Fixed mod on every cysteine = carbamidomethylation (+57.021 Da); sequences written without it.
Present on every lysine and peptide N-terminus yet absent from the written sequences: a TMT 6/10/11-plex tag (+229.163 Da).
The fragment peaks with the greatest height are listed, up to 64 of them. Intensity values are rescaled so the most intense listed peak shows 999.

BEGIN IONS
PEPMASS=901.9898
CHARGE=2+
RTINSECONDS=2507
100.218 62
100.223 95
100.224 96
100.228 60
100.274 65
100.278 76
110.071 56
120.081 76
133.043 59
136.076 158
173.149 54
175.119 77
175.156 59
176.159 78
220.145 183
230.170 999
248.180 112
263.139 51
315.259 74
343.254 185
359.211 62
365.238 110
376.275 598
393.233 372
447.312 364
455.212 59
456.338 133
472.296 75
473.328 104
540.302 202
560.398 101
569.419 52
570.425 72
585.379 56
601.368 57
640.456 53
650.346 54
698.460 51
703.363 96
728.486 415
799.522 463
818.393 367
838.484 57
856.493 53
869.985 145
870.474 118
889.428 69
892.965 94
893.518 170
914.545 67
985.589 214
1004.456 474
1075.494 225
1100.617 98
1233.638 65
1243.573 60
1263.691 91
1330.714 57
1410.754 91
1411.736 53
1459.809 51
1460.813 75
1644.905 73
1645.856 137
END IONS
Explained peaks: 376.275 (y1), 447.312 (y2), 560.398 (y3), 728.486 (y5), 799.522 (y6), 914.545 (y7), 985.589 (y8), 1100.617 (y9), 1410.754 (y11), 393.233 (b1), 540.302 (b2), 703.363 (b3), 818.393 (b4), 889.428 (b5), 1004.456 (b6), 1075.494 (b7), 1243.573 (b9), 365.238 (a1), 120.081 (Imm-F), 136.076 (Imm-Y), 230.170 (tag ion)
Call: YFYDADAPAIAK (secure)
PTMs: only the fixed ones; Chemical formula: C80[13C]8H129N15[15N]2O23; Monoisotopic mass: 1801.9656 Da; Explained intensity: 62%; Bonds covered: 10 of 11; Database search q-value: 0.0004; Taxon: Oceanidesulfovibrio marinus; Measured neutral mass: 1801.965 Da; Residues whose order the peaks leave open: P8-A9

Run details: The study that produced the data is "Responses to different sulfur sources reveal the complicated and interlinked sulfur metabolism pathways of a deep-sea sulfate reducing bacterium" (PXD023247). Material from Oceanidesulfovibrio marinus was analysed. Peptides were generated by digestion with trypsin. MS instrument: Q Exactive Plus | fragmentation: HCD.